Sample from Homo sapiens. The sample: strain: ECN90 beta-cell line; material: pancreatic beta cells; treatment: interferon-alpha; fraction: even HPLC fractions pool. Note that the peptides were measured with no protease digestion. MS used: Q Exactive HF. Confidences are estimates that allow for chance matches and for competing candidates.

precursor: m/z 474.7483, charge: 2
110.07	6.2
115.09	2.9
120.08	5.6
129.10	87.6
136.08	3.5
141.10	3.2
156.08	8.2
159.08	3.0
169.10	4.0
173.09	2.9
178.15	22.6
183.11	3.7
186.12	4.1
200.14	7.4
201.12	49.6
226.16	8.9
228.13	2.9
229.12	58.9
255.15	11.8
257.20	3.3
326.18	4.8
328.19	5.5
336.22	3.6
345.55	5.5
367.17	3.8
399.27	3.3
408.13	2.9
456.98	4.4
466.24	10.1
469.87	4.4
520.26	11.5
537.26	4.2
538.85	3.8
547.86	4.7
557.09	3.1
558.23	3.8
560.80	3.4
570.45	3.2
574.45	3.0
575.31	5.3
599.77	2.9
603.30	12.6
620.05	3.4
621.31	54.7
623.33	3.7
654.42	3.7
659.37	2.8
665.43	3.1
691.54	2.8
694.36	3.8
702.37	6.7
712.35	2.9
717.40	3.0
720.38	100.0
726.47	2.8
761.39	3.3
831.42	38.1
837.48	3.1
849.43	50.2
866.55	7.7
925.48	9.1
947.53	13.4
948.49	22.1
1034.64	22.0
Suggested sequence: VEVTGHAHV (prob. 0.99)
Mods: none
Precursor mass error: -0.5 ppm
Bond coverage: 7 of 8
Protein: E3 ubiquitin-protein ligase MGRN1 (MGRN1, O60291)
Protein positions: 211-219
What each peak is:
110.07	6.2 Imm-H
115.09	2.9 unassigned
120.08	5.6 unassigned
129.10	87.6 unassigned
136.08	3.5 unassigned
141.10	3.2 unassigned
156.08	8.2 unassigned
159.08	3.0 int(TG)
169.10	4.0 unassigned
173.09	2.9 unassigned
178.15	22.6 unassigned
183.11	3.7 unassigned
186.12	4.1 unassigned
200.14	7.4 unassigned
201.12	49.6 a2
226.16	8.9 unassigned
228.13	2.9 unassigned
229.12	58.9 b2
255.15	11.8 y2
257.20	3.3 unassigned
326.18	4.8 y3
328.19	5.5 b3
336.22	3.6 unassigned
345.55	5.5 unassigned
367.17	3.8 int(TGHA)
399.27	3.3 unassigned
408.13	2.9 unassigned
456.98	4.4 unassigned
466.24	10.1 p-NH3^2
469.87	4.4 unassigned
520.26	11.5 y5
537.26	4.2 unassigned
538.85	3.8 unassigned
547.86	4.7 unassigned
557.09	3.1 unassigned
558.23	3.8 unassigned
560.80	3.4 unassigned
570.45	3.2 unassigned
574.45	3.0 unassigned
575.31	5.3 unassigned
599.77	2.9 unassigned
603.30	12.6 y6-H2O
620.05	3.4 unassigned
621.31	54.7 y6
623.33	3.7 unassigned
654.42	3.7 unassigned
659.37	2.8 unassigned
665.43	3.1 unassigned
691.54	2.8 unassigned
694.36	3.8 b7
702.37	6.7 y7-H2O
712.35	2.9 unassigned
717.40	3.0 unassigned
720.38	100.0 y7
726.47	2.8 unassigned
761.39	3.3 unassigned
831.42	38.1 b8
837.48	3.1 unassigned
849.43	50.2 y8
866.55	7.7 unassigned
925.48	9.1 unassigned
947.53	13.4 unassigned
948.49	22.1 p
1034.64	22.0 unassigned